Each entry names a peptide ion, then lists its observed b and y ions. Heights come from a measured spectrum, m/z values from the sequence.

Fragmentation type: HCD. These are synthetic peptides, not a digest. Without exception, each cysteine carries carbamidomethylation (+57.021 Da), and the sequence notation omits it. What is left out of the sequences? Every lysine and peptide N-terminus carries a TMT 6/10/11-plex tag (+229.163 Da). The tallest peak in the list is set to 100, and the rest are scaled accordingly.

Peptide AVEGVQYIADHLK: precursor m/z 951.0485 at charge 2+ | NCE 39
301.207	77	b1
376.276	84	y1
400.276	44	b2
489.360	53	y2
529.318	46	b3
586.340	46	b4
626.419	100	y3
685.408	38	b5
706.872	2	b11^2
741.446	16	y4
812.483	27	y5
813.467	63	b6
925.567	12	y6
976.530	32	b7
1088.630	10	y7
1089.614	23	b8
1160.651	8	b9
1216.689	7	y8
1275.678	27	b10
1315.757	2	y9
1372.779	6	y10
1412.737	5	b11
1501.821	3	y11
1600.890	2	y12

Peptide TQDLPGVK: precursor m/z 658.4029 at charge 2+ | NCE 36
331.218	13	b1
376.276	27	y1
459.276	8	b2
532.366	7	y3
574.303	100	b3
629.418	85	y4
687.387	37	b4
742.502	43	y5
784.440	2	b5
841.462	8	b6
857.529	8	y6
940.530	9	b7
985.588	7	y7

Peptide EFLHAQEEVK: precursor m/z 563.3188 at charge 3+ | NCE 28
359.213	3	b1
376.276	49	y1
378.716	100	b4^2
414.234	54	b5^2
431.248	6	y5^2
466.766	6	y6^2
475.344	39	y2
478.264	71	b6^2
506.281	8	b2
535.296	11	y7^2
542.785	55	b7^2
591.838	1	y8^2
604.387	35	y3
607.306	44	b8^2
619.365	39	b3
656.840	10	b9^2
665.372	1	y9^2
733.429	36	y4
756.424	18	b4
827.461	8	b5
861.488	15	y5
932.525	11	y6